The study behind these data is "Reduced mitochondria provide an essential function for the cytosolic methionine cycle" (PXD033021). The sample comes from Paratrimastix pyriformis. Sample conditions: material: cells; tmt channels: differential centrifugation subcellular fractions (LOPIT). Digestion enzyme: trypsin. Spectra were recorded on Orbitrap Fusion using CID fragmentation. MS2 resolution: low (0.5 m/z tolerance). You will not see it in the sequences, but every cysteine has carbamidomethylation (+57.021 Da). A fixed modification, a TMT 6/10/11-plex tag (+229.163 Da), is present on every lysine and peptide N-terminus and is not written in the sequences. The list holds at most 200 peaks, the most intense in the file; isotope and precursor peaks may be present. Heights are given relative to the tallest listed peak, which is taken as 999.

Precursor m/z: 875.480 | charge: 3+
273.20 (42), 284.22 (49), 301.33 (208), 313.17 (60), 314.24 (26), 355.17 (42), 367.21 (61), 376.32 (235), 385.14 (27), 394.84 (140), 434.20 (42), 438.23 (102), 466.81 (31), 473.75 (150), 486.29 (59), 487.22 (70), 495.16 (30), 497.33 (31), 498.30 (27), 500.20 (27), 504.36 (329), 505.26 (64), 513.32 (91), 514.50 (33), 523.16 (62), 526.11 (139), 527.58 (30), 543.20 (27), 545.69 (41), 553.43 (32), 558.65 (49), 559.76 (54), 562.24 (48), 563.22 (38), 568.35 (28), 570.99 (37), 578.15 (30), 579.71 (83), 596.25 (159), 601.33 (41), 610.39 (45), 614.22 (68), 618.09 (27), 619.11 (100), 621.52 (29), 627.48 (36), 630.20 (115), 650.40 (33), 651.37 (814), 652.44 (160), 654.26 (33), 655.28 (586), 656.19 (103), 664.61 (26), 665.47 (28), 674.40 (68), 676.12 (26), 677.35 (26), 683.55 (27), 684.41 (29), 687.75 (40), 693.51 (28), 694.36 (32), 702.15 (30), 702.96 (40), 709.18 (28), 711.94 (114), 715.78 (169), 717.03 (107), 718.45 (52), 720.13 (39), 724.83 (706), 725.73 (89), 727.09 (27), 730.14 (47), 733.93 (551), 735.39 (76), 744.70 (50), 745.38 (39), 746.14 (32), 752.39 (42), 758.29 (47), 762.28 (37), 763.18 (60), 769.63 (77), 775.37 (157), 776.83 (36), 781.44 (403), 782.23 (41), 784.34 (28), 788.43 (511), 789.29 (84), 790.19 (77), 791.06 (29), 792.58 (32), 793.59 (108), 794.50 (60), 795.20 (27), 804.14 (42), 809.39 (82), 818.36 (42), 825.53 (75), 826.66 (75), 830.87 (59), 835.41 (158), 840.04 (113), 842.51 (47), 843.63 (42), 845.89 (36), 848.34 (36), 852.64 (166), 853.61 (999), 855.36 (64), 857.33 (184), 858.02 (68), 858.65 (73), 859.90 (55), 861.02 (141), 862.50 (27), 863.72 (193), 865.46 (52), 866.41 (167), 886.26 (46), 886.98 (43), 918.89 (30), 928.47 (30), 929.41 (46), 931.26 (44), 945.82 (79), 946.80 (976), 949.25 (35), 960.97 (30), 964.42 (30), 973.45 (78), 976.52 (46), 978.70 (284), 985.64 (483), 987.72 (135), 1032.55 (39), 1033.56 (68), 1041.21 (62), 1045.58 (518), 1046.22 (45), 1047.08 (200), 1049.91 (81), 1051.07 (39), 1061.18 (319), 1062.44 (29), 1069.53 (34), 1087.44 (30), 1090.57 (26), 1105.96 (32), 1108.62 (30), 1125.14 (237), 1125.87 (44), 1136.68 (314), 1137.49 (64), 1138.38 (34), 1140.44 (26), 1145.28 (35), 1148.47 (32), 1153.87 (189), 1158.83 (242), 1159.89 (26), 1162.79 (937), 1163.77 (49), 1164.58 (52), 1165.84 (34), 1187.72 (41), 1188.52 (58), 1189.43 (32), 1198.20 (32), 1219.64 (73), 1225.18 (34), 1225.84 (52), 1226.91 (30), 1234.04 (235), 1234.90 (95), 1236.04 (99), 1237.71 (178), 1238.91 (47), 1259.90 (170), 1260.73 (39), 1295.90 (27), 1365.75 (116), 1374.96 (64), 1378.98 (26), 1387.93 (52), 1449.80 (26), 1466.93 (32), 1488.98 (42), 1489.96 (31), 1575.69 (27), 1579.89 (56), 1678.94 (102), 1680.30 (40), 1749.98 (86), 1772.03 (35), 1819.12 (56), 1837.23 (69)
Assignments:
| m/z | ion |
|---|---|
| 376.32 | y1 |
| 504.36 | y2 |
| 651.37 | y3 |
| 788.43 | y4 |
| 394.84 | y4 2+ |
| 438.23 | y5 2+ |
| 946.80 | y6 |
| 473.75 | y6 2+ |
| 1045.58 | y7 |
| 1158.83 | y8 |
| 1259.90 | y9 |
| 1387.93 | y10 |
| 1488.98 | y11 |
| 1772.03 | y13 |
| 985.64 | y15 2+ |
| 1049.91 | y16 2+ |
| 1162.79 | y18 2+ |
| 301.33 | b1 |
| 655.28 | b4 |
| 752.39 | b5 |
| 853.61 | b6 |
| 1136.68 | b8 |
| 1237.71 | b9 |
| 1365.75 | b10 |
| 1466.93 | b11 |
| 733.93 | b11 2+ |
| 1579.89 | b12 |
| 1678.94 | b13 |
| 840.04 | b13 2+ |
| 1749.98 | b14 |
| 987.72 | b16 2+ |
| 1061.18 | b17 2+ |
| 1125.14 | b18 2+ |
| 1153.87 | y18-H2O 2+ |
| 835.41 | b6-H2O |
| 724.83 | b11-H2O 2+ |
| 781.44 | b12-H2O 2+ |
| 978.70 | b16-H2O 2+ |
| 505.26 | y2 iso1 |
| 652.44 | y3 iso1 |
| 656.19 | b4 iso1 |
| 789.29 | y4 iso1 |
| 1137.49 | b8 iso1 |
| 1159.89 | y8 iso1 |
| 1238.91 | b9 iso1 |
| 1260.73 | y9 iso1 |
| 1489.96 | y11 iso1 |
Peptide: APQEPTPWTQTLVASHFQK (confidence 99%)
Mods: only the fixed ones
Elemental formula: C115[13C]8H188N28[15N]2O33
Monoisotopic mass: 2623.4164 Da
Explained intensity: 59%
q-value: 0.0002
Source protein: Carboxylesterase family protein (PAPYR_9605, A0ABQ8U7Z7)
Precursor neutral mass: 2623.418 Da
Residues the ladder does not order: P2-Q3, P7-W8